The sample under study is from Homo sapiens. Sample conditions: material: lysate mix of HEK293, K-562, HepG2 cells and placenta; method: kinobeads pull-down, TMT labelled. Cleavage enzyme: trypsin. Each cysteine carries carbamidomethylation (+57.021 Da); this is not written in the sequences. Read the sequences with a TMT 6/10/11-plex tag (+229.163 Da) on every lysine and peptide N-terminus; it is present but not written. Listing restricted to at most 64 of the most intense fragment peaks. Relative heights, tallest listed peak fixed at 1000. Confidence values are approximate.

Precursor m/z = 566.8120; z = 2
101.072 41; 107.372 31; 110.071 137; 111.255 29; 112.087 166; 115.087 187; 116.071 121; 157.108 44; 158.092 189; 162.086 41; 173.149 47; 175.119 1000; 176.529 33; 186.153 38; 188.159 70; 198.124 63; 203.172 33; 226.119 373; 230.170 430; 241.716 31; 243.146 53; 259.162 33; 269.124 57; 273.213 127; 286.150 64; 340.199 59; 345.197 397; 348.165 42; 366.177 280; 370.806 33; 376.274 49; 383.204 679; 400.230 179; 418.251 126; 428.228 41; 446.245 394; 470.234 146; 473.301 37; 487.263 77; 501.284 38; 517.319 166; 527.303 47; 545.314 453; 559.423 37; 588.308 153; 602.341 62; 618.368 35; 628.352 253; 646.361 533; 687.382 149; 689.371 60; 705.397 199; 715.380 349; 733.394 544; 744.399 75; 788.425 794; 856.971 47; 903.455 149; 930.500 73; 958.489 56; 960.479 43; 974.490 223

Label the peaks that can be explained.
175.119 is y1, 788.425 is y7, 383.204 is y3-NH3, 733.394 is b5, 646.361 is b4, 545.314 is b3, 230.170 is whole tag, 345.197 is b1, 446.245 is b2, 226.119 is internal-PQ, 715.380 is b5-H2O, 628.352 is b4-H2O, 705.397 is a5, 158.092 is y1-NH3, 400.230 is y3, 112.087 is imm R-NH3, 517.319 is a3, 588.308 is y5, 687.382 is y6, 470.234 is y4-NH3, 418.251 is a2, 487.263 is y4, 286.150 is y2-NH3, 198.124 is internal-PQ-CO, 527.303 is b3-H2O, 157.108 is y1-H2O, 101.072 is imm Q, 618.368 is a4

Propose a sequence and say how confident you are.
{"DTVTSPQR": 0.99}

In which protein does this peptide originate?
Proto-oncogene tyrosine-protein kinase Src (SRC, P12931), residues 71 to 78.

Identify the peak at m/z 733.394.
m/z 733.394 corresponds to b5, i.e. the first 5 residues (DTVTS), charge 1+.

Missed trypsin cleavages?
Count: 0.

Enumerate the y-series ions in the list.
y1, y3, y4, y5, y6 and y7.